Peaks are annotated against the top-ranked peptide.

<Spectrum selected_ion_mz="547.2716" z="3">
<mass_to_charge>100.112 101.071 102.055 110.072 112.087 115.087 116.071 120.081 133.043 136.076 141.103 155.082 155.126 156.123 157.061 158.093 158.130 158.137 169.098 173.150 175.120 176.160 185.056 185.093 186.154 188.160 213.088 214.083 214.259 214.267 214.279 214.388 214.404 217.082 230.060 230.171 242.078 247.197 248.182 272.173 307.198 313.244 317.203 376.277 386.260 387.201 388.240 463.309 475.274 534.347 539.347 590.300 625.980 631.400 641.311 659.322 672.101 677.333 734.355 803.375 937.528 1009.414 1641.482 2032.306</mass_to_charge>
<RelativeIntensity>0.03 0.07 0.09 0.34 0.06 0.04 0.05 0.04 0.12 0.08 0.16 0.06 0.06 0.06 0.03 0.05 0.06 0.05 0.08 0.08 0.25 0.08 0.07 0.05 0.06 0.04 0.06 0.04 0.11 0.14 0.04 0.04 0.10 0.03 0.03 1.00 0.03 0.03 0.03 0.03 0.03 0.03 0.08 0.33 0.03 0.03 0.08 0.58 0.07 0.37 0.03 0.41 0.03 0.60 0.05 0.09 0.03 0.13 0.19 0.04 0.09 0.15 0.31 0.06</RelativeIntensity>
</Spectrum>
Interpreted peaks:
376.277 → y1 +K[TMT6plex]
463.309 → y2 +S
534.347 → y3 +A
631.400 → y4 +P
317.203 → b1 +[TMT6plex]-S
388.240 → b2 +A
475.274 → b3 +S
590.300 → b4 +D
677.333 → b5 +S
734.355 → b6 +G
1009.414 → b8 +C[Carbamidomethyl]D
307.198 → y4-H2O²⁺
659.322 → b5-H2O
141.103 → PA-CO internal
169.098 → PA internal
185.093 → DP-CO internal
213.088 → DP internal
133.043 → immonium C(cam)
230.171 → whole tag
Best match: [TMT6plex]-SASDSGC[Carbamidomethyl]DPASK[TMT6plex] 99%
Calculated mass: 1638.7925 Da
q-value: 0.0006
Neutral mass: 1638.793 Da

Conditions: Sampled organism(s): Homo sapiens. Recorded for this sample: strain: iPSC line with NKX2-1 GFP and SFTPC tdTomato reporters; material: iPSC-derived alveolar epithelial type 2 cells; genotype: doxycycline-inducible KRAS G12D in AAVS1; extract: whole proteome; tmt mix: doxycycline vs vehicle. Protease for the digest: trypsin. Instrument: Q Exactive HF-X. The software merged each recognised isotope cluster into one peak at charge 1.